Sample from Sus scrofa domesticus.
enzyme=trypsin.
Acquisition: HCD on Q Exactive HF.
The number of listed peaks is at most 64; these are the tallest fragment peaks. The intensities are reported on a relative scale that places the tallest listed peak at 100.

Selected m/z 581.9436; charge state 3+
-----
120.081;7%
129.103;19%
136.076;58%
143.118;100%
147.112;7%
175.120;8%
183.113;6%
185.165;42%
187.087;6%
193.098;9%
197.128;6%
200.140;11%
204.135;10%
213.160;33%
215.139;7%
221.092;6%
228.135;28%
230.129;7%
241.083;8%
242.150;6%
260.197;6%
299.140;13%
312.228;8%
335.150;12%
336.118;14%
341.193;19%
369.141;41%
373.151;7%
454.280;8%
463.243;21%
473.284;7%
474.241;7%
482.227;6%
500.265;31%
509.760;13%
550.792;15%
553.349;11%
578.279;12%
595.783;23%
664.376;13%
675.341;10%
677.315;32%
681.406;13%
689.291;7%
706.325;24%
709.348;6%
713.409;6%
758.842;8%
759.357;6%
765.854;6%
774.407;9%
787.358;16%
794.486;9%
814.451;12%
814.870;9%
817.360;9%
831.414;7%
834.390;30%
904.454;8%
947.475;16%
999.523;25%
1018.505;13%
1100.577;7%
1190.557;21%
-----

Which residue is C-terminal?
Lysine, K.

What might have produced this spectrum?
[Carbamidomethyl]-LGYYGDALQQDC[Carbamidomethyl]RK (confidence 85%); something unlisted (confidence 15%)

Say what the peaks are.
- y1, 147.112
- y3, 463.243
- y4, 578.279
- y5, 706.325
- y6, 834.390
- y7, 947.475
- y7++, 474.241
- y8, 1018.505
- y8++, 509.760
- y10, 1190.557
- y10++, 595.783
- y11++, 677.315
- y12++, 758.842
- y13++, 787.358
- b2, 228.135
- y1-H2O, 129.103
- y6-NH3, 817.360
- a1, 143.118
- a2, 200.140
- internal-GY-CO, 193.098
- internal-GY, 221.092
- internal-LQ, 242.150
- internal-YGD, 336.118
- immonium Y, 136.076

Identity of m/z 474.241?
What appears at m/z 474.241 is y7++, namely the last 7 residues (LQQDCRK), charge 2+.

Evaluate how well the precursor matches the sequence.
Calculation gives m/z 581.9421, hence an error of +2.5 ppm.